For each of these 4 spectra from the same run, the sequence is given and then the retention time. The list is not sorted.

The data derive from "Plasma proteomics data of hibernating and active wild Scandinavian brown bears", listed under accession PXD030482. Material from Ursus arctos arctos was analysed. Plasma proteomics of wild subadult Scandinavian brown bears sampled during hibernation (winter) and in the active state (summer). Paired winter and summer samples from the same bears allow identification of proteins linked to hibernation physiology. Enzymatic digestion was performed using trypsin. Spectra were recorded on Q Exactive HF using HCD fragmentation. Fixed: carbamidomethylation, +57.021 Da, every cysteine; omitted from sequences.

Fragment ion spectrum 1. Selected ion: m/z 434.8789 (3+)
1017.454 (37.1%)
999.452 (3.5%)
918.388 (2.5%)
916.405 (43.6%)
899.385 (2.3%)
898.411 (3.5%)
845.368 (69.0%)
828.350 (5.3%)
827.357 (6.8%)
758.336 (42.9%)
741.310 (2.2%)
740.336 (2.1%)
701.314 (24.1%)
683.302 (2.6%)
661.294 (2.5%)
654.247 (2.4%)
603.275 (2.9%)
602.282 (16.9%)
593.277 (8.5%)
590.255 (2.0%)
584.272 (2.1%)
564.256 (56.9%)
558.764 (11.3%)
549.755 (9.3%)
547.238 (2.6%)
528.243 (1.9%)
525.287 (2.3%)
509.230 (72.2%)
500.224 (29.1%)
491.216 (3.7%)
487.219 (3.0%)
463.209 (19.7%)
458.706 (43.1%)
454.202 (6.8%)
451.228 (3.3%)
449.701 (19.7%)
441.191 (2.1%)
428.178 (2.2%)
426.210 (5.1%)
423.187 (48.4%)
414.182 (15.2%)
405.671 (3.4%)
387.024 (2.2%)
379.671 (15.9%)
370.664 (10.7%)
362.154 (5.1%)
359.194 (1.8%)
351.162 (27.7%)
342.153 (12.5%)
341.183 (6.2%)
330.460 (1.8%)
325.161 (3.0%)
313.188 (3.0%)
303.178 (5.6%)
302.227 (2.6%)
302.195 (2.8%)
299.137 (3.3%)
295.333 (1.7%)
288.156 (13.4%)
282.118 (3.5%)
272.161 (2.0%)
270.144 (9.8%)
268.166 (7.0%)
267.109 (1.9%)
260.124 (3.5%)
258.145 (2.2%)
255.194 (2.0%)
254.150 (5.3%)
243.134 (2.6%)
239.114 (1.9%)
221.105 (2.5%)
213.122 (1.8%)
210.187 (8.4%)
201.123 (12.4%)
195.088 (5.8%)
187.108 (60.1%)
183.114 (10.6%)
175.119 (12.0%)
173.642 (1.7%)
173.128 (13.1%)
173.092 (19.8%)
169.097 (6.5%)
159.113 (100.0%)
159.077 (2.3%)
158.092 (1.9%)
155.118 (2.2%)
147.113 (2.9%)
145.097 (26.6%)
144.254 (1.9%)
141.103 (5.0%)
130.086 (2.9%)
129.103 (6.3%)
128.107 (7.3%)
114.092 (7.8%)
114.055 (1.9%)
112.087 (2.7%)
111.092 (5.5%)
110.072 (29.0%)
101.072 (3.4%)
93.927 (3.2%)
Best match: VSVTASGHTCQR [very high]
Labelled peaks:
101.07 → imm(Q)
110.07 → imm(H)
112.09 → imm(R-NH3)
145.10 → int TA-CO
158.09 → y1-NH3
159.08 → int AS
159.11 → a2
169.10 → b2-H2O
173.09 → int TA
173.13 → int VT-CO
175.12 → y1
183.11 → int VT-H2O
187.11 → b2
195.09 → int GH
201.12 → int VT
221.11 → int HT-H2O
239.11 → int HT
254.15 → int VTA-H2O
260.12 → int TAS
268.17 → b3-H2O
270.14 → int SVT-H2O
272.16 → int VTA
282.12 → int SGH
288.16 → int SVT
303.18 → y2
342.15 → y5-H2O^2
351.16 → y5^2
359.19 → int SVTA
370.66 → y6-H2O^2
379.67 → y6^2
414.18 → y7-H2O^2
423.19 → y7^2
449.70 → y8-H2O^2
458.71 → y8^2
463.21 → y3
500.22 → y9-H2O^2
509.23 → y9^2
549.76 → y10-H2O^2
558.76 → y10^2
564.26 → y4
593.28 → y11-H2O^2
602.28 → y11^2
683.30 → y5-H2O
701.31 → y5
741.31 → y6-NH3
758.34 → y6
827.36 → y7-H2O
845.37 → y7
899.39 → y8-NH3
916.41 → y8
1017.45 → y9
Retention time: 17.7 min

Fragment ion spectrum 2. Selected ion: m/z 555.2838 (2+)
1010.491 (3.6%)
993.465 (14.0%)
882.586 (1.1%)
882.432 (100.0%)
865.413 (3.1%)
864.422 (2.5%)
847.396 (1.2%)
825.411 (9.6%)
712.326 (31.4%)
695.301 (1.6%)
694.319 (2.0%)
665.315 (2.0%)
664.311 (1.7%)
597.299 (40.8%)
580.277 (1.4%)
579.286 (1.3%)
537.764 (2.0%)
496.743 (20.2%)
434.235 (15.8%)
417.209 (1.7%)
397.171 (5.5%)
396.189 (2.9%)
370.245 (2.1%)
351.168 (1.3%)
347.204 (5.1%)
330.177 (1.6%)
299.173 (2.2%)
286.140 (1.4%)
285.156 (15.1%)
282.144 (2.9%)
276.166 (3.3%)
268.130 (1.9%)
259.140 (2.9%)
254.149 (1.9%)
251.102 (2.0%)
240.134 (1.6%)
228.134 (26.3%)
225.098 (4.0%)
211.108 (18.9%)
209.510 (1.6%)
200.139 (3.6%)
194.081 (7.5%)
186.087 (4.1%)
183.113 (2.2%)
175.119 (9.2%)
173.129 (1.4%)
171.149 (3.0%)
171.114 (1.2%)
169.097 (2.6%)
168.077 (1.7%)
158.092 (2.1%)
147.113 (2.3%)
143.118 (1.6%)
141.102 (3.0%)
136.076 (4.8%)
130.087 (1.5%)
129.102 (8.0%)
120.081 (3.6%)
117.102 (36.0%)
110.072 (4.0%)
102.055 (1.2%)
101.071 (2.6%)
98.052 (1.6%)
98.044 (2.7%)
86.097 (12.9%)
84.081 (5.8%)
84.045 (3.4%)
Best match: VQGLDYSATR [very high]
Labelled peaks:
84.05 → imm(Q-NH3)
86.10 → imm(L/I)
101.07 → imm(Q)
136.08 → imm(Y)
143.12 → int GL-CO
158.09 → y1-NH3
171.11 → int GL
175.12 → y1
186.09 → int QG
200.14 → a2
211.11 → b2-NH3
228.13 → b2
251.10 → int YS
259.14 → y2-NH3
268.13 → b3-NH3
276.17 → y2
285.16 → b3
286.14 → int GLD
299.17 → int QGL
330.18 → y3-NH3
347.20 → y3
417.21 → y4-NH3
434.24 → y4
496.74 → y9-H2O^2
579.29 → y5-H2O
580.28 → y5-NH3
597.30 → y5
694.32 → y6-H2O
695.30 → y6-NH3
712.33 → y6
825.41 → y7
864.42 → y8-H2O
865.41 → y8-NH3
882.43 → y8
993.47 → y9-NH3
1010.49 → y9
Retention time: 22.3 min

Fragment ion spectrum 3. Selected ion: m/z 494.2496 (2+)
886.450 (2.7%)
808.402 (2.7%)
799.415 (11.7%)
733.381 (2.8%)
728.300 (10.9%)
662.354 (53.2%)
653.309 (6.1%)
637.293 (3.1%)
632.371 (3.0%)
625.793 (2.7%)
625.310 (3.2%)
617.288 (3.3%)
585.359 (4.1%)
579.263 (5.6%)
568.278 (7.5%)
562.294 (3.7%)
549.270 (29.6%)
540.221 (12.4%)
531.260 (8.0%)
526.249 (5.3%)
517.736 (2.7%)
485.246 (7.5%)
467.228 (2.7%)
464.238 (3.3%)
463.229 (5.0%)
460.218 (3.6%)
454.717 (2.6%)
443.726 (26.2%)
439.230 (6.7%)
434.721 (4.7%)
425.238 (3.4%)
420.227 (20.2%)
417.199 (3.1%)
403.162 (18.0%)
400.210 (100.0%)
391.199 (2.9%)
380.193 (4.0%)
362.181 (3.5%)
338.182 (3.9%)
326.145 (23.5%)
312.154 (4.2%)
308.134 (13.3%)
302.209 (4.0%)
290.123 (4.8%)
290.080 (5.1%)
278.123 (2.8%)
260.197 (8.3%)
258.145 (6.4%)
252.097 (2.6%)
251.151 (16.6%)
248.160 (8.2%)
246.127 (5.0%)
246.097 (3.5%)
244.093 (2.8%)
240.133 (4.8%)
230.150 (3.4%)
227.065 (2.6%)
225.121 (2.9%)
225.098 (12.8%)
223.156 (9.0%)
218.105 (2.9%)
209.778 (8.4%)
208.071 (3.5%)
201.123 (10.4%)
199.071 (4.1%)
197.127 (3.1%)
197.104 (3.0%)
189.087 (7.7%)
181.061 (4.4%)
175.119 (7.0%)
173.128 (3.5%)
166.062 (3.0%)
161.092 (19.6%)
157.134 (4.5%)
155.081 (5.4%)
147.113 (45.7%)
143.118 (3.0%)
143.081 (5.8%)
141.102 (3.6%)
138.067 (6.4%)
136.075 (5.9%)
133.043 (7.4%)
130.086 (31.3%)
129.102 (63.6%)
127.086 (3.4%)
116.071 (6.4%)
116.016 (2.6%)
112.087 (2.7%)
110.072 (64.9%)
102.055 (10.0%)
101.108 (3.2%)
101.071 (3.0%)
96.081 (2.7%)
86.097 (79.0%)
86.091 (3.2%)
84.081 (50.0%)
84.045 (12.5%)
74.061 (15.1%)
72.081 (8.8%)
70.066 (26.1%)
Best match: TSHLECIK [very high]
Labelled peaks:
74.06 → a1
84.05 → imm(E-H2O)
84.08 → imm(K-NH3)
86.10 → imm(L/I)
101.11 → imm(K)
102.06 → imm(E)
110.07 → imm(H)
129.10 → y1-H2O
130.09 → y1-NH3
133.04 → imm(C(cam))
147.11 → y1
161.09 → a2
189.09 → b2
197.10 → int SH-CO
223.16 → int HL-CO
225.10 → int SH
251.15 → int HL
260.20 → y2
290.08 → int EC
308.13 → b3-H2O
326.15 → b3
338.18 → int SHL
362.18 → int HLE-H2O
380.19 → int HLE
400.21 → y6^2
403.16 → int LEC
420.23 → y3
434.72 → y7-H2O^2
439.23 → b4
443.73 → y7^2
467.23 → int SHLE
485.25 → precursor-H2O^2
531.26 → y4-H2O
540.22 → int HLEC
549.27 → y4
568.28 → b5
662.35 → y5
728.30 → b6
799.42 → y6
886.45 → y7
Retention time: 18.2 min

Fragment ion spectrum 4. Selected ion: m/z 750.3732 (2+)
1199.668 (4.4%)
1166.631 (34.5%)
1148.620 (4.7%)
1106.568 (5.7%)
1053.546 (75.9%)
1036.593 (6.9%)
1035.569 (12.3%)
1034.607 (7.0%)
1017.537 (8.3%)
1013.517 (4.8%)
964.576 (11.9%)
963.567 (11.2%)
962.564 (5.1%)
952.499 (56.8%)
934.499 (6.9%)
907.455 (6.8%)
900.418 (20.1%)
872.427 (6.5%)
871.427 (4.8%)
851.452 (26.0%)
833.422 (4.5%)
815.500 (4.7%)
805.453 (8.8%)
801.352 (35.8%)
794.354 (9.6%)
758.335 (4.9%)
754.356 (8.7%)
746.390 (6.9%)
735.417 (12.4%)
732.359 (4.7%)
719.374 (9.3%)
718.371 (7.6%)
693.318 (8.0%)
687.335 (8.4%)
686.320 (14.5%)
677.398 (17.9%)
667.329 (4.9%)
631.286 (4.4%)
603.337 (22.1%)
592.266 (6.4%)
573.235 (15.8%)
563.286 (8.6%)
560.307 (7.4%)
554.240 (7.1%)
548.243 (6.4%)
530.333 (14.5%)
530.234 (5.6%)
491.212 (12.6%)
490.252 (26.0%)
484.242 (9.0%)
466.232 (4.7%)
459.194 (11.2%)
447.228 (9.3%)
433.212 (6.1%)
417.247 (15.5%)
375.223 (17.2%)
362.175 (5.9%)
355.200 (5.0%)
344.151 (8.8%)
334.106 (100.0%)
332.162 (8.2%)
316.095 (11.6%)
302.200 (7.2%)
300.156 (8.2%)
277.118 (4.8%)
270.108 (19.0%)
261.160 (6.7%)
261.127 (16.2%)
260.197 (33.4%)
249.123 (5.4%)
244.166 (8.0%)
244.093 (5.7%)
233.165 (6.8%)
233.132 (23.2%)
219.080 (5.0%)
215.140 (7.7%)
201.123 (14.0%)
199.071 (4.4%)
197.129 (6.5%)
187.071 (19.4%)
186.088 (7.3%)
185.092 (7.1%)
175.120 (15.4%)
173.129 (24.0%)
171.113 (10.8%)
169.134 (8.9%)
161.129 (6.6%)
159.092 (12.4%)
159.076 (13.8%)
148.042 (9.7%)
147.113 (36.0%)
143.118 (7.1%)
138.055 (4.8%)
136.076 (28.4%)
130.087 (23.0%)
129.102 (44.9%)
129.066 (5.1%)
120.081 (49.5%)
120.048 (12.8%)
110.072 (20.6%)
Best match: DAM[Oxidation]LTTTFLDDIK [high]
Labelled peaks:
120.08 → imm(F)
129.10 → y1-H2O
130.09 → y1-NH3
147.11 → y1
159.08 → a2
187.07 → b2
197.13 → int LT-H2O
215.14 → int LT
219.08 → int AM[Oxidation]
233.13 → int M[Oxidation]L-CO
233.17 → int FL-CO
249.12 → int TF
260.20 → y2
261.13 → int M[Oxidation]L
261.16 → int FL
270.11 → b3-CH4SO
316.10 → b3-H2O
332.16 → int AM[Oxidation]L
334.11 → b3
362.18 → int M[Oxidation]LT
375.22 → y3
433.21 → int AM[Oxidation]LT
484.24 → b5-CH4SO
490.25 → y4
491.21 → int FLDD
548.24 → b5
603.34 → y5
718.37 → precursor-CH4SO^2
851.45 → y7
952.50 → y8
1053.55 → y9
1148.62 → y10-H2O
1166.63 → y10
Retention time: 37.2 min